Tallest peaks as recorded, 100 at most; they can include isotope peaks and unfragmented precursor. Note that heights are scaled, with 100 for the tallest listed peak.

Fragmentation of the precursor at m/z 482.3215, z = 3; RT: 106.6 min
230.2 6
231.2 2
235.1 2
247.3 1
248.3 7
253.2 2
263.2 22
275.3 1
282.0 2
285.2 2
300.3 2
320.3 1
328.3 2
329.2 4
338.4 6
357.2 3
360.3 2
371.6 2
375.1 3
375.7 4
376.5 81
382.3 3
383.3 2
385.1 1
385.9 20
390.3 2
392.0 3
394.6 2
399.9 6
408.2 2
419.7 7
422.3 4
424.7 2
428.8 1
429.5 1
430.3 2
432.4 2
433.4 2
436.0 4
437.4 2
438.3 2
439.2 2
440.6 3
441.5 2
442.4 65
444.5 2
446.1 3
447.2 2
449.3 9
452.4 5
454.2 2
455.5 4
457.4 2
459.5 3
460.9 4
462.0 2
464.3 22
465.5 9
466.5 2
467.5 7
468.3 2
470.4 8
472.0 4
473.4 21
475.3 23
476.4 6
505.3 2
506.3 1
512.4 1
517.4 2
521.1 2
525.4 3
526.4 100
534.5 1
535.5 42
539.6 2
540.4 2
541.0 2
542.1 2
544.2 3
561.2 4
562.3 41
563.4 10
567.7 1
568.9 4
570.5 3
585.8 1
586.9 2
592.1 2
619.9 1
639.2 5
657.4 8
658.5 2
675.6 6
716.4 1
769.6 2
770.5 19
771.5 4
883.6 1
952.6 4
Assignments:
475.3  y2+ +VK[TMT6plex]
562.3  y3+ +S
570.5  b4+
770.5  b6+ +SL
442.4  b7++ +I
535.5  b9++ +SV
457.4  y2-H2O+
382.3  b2-H2O+
952.6  b8-H2O+
526.4  b9-H2O++
376.5  y1+ or b6-H2O++
385.9  b6++ or y5-H2O++
476.4  y2+ 13C
563.4  y3+ 13C
Potential peptides:
1. [TMT6plex]-GLVASLISVK[TMT6plex] | very strong, 99%
Modified residues: a TMT 6/10/11-plex tag on the N-terminus and a TMT 6/10/11-plex tag on K10; Molecular formula: C61[13C]8H123N13[15N]2O17; Theoretical neutral mass: 1443.9430 Da; Mass error: -0.3 ppm; Matched intensity: 58%; Backbone bonds with an ion: 5 of 9; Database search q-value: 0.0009; Residues whose order the peaks leave open: G1-A4, S5-L6

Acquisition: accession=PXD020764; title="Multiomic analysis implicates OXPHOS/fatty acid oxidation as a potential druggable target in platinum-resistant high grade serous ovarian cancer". Sample: Homo sapiens. For digestion, trypsin was used. Spectra from Orbitrap Fusion, fragmentation method CID. Fragment tolerance: 0.5 m/z.